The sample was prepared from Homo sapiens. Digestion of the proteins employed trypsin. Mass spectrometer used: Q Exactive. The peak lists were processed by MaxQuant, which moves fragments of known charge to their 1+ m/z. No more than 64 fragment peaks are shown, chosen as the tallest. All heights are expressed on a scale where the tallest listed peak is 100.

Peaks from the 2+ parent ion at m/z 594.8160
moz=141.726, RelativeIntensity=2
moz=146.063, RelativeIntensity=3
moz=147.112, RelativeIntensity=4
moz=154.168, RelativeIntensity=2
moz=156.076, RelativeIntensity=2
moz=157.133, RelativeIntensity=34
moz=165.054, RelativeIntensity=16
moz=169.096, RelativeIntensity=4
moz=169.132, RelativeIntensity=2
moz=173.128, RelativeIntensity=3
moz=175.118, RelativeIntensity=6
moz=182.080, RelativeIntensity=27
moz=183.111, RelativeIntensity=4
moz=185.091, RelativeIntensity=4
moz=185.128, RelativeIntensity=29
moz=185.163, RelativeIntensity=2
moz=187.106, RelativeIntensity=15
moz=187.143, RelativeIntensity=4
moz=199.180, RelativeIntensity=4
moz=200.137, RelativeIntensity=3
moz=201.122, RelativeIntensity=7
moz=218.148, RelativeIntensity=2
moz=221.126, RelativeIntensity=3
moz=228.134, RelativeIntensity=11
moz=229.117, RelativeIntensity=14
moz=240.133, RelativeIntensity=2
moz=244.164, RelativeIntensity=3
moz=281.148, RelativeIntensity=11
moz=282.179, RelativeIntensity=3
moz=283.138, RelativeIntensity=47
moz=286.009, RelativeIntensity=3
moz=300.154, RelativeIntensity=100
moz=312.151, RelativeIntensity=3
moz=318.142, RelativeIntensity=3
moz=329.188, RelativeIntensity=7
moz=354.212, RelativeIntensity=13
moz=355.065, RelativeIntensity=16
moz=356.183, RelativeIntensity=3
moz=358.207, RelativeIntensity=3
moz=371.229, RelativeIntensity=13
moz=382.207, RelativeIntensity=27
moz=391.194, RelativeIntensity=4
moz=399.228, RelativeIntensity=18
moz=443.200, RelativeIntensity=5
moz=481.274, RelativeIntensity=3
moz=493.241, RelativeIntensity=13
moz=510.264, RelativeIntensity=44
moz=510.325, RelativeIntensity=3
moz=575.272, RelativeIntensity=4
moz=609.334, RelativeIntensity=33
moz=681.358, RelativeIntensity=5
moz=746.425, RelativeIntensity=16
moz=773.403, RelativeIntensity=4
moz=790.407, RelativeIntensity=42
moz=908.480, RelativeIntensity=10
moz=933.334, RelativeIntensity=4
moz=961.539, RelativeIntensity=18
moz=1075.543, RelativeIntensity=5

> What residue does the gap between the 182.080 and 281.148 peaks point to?
The distance between the peaks is 99.068, which fits the residue mass of valine (V), 99.068.

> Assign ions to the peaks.
m/z 182.080: y_1 +Y
m/z 281.148: y_2 +V
m/z 790.407: y_7
m/z 185.128: b_2 +AI
m/z 300.154: b_3 +D
m/z 681.358: b_7
m/z 908.480: b_9 +VQ
m/z 391.194: y_3-H2O
m/z 157.133: a_2
m/z 283.138: PGQ internal
m/z 382.207: VPGQ internal
m/z 510.264: PGQVQ internal
m/z 609.334: PGQVQV internal

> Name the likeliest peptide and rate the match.
AIDVPGQVQVY, very strong

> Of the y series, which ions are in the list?
y1, y2 and y7.

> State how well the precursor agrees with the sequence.
By calculation the m/z is 594.8166, which means an error of -1.0 ppm.